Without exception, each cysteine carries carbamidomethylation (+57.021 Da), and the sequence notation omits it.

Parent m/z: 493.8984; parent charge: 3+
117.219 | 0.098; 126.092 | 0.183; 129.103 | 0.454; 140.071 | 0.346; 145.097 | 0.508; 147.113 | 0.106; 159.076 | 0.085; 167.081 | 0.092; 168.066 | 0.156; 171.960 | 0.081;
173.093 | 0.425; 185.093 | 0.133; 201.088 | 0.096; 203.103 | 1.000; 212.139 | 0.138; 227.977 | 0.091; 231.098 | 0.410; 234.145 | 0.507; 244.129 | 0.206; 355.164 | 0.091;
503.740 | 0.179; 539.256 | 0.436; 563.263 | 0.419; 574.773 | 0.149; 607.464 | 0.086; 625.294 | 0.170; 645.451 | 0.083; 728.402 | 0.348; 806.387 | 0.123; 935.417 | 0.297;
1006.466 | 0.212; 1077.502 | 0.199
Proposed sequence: TETAAAEDKAEESK
Estimated confidence: 99%
Close rivals: n/a
Mods: none; Elemental formula: C59H98N16O28; Measured neutral mass: 1478.673 Da
Ions assigned: y1-18 (129.10), y1 (147.11), y3-18^2 (173.09), int(AE) (201.09), a2 (203.10), b2 (231.10), y2 (234.15), int(DK) (244.13), y9^2 (503.74), y10^2 (539.26), y5 (563.26), y11^2 (574.77), y12^2 (625.29), y7 (806.39), y8 (935.42), y9 (1006.47), y10 (1077.50)

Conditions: The sample under study is from Verticillium dahliae JR2. Sample details: strain: JR2; material: mycelium; medium: potato dextrose medium; time: 72 h growth; extract: GFP-Trap affinity pull-down. Digestion: trypsin. Tandem mass spectra were obtained on Q Exactive HF. The software merged each recognised isotope cluster into one peak at charge 1.